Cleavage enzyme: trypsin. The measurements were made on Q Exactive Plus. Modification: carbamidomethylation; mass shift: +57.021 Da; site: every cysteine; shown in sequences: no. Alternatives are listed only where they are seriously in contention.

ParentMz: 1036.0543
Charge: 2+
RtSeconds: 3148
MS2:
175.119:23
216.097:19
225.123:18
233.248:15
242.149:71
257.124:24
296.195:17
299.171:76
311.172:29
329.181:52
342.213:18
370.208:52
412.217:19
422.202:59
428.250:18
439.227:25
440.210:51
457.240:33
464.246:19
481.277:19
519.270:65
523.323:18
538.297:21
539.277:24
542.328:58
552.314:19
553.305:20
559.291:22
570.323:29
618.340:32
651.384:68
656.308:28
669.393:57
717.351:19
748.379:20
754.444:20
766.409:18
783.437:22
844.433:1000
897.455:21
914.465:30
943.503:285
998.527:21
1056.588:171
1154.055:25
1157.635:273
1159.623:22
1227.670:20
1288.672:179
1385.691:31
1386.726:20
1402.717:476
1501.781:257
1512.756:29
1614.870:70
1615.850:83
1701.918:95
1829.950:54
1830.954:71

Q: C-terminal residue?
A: Residue: arginine (R).

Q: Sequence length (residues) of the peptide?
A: Length: 19 residues.

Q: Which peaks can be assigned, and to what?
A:
844.433	y7
1402.717	y12
943.503	y8
1157.635	y10
1501.781	y13
1288.672	y11
1056.588	y9
299.171	b3
1830.954	y17 13C
242.149	b2
1614.870	y14
651.384	b7-H2O
519.270	y4
542.328	a6
669.393	b7
1829.950	y17
329.181	GASL internal
370.208	b4
440.210	b5-NH3
457.240	b5
618.340	y5
1385.691	y12-NH3
570.323	b6
439.227	b5-H2O
257.124	QGA internal
175.119	y1
783.437	b8
897.455	b9-NH3
1227.670	b12
216.097	GAS internal
552.314	b6-H2O
766.409	b8-NH3
342.213	y3-NH3
225.123	b2-NH3

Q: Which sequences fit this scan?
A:
  LQGASLVNMTLVPEVCLAR (prob. 99%)

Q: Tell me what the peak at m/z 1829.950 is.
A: m/z 1829.950 is due to y17, that is, the last 17 residues (GASLVNMTLVPEVCLAR), charge 1+.